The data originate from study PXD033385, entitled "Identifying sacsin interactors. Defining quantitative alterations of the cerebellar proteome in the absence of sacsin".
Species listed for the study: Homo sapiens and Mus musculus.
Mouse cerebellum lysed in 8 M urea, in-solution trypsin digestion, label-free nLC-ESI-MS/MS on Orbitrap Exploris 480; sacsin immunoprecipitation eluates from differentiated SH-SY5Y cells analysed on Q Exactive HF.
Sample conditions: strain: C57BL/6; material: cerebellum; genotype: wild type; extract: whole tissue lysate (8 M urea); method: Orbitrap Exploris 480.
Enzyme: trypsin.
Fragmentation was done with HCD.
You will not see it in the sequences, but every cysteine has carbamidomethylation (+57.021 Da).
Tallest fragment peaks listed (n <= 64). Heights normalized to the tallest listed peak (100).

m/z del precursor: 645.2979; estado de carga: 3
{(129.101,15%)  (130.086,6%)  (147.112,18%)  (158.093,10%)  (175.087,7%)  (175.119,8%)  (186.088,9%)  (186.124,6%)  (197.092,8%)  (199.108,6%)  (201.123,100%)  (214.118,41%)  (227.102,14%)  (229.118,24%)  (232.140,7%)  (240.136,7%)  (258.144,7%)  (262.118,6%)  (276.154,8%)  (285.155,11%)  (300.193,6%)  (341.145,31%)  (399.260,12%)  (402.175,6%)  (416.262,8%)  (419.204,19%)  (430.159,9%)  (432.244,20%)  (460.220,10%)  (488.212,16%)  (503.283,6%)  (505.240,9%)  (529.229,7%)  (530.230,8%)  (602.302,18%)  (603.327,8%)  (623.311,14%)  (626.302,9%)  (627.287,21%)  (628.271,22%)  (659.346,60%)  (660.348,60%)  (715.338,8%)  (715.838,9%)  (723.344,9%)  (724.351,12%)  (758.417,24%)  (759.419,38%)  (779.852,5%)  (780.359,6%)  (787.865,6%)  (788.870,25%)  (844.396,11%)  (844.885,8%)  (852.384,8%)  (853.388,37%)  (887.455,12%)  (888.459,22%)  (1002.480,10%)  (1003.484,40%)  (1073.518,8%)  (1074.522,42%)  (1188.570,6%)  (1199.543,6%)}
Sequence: DLEEW[+15.9949]NQRQSEQVEK
Chance of being right: 75%
Next best: n/a
Interpreted peaks: 129.101 = y1-H2O; 130.086 = y1-NH3; 147.112 = y1; 201.123 = a2; 229.118 = b2; 258.144 = y2-H2O; 276.154 = y2; 503.283 = y4; 623.311 = y10++; 715.338 = y11-H2O++; 715.838 = y11-NH3++; 724.351 = y11++; 780.359 = y12-NH3++; 788.870 = y12++; 844.885 = y13-NH3++; 853.388 = y13++